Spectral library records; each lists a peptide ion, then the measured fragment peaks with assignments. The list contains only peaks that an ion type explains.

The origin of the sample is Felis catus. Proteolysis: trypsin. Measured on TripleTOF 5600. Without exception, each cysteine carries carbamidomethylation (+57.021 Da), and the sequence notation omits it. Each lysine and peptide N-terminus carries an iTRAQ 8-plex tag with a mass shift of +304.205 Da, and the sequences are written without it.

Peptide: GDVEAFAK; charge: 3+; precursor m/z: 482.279
102.056, 0.084 "Imm-E"; 305.212, 0.151 "cleaved tag"; 362.229, 0.137 "b1"; 451.319, 0.689 "y1"; 477.265, 1.000 "b2"; 522.356, 0.380 "y2"
576.336, 0.312 "b3"; 669.424, 0.113 "y3"; 705.370, 0.488 "b4"; 740.460, 0.068 "y4"; 776.413, 0.190 "b5"
P(correct): 99%

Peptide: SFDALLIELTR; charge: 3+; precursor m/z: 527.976
158.093, 0.163 "y1-NH3"; 175.119, 0.459 "y1"; 259.140, 0.276 "y2-NH3"; 276.171, 0.095 "y2"; 372.228, 0.129 "y3-NH3"; 389.253, 0.271 "y3"
392.245, 0.225 "b1"; 500.280, 0.203 "y4-H2O"; 511.314, 0.088 "a2"; 518.290, 0.445 "y4"; 521.305, 0.069 "b2-H2O"; 539.307, 0.121 "b2"
614.356, 0.069 "y5-NH3"; 631.387, 0.538 "y5"; 654.348, 1.000 "b3"; 725.380, 0.851 "b4"; 744.459, 0.217 "y6"; 838.457, 0.364 "b5"
857.531, 0.080 "y7"; 951.564, 0.088 "b6"
P(correct): 99%

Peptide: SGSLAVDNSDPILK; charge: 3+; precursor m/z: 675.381
230.078, 0.087 "int DN"; 392.235, 0.132 "b1"; 451.326, 0.559 "y1"; 508.298, 0.100 "a3"; 518.291, 0.238 "b3-H2O"; 536.296, 0.566 "b3"
564.401, 0.609 "y2"; 649.378, 0.701 "b4"; 677.499, 0.118 "y3"; 720.409, 1.000 "b5"; 774.531, 0.408 "y4"; 819.481, 0.357 "b6"
934.519, 0.256 "b7"; 1250.601, 0.188 "b10"
P(correct): 99%

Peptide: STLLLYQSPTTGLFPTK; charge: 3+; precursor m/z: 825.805
136.075, 0.331 "Imm-Y"; 181.099, 0.101 "int PT-H2O"; 199.109, 0.086 "int PT"; 325.209, 0.086 "y3++"; 392.244, 0.078 "b1"; 475.281, 0.101 "b2-H2O"
493.293, 0.125 "b2"; 552.365, 0.179 "y2"; 578.389, 0.094 "a3"; 588.357, 0.127 "b3-H2O"; 606.380, 0.316 "b3"; 631.417, 0.086 "y3-H2O"
649.413, 0.566 "y3"; 719.466, 1.000 "b4"; 796.477, 0.243 "y4"; 832.554, 0.401 "b5"; 966.584, 0.109 "y6"; 995.618, 0.203 "b6"
1123.677, 0.094 "b7"; 1210.713, 0.125 "b8"
P(correct): 99%

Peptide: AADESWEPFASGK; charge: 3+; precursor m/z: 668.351
159.094, 0.269 "Imm-W"; 305.213, 0.363 "cleaved tag"; 376.250, 0.210 "b1"; 451.317, 1.000 "y1"; 508.338, 0.515 "y2"; 562.310, 0.270 "b3"
595.380, 0.164 "y3"; 666.418, 0.186 "y4"; 691.354, 0.294 "b4"; 760.365, 0.222 "b5-H2O"; 778.387, 0.350 "b5"; 910.521, 0.198 "y6"
964.475, 0.189 "b6"
P(correct): 90%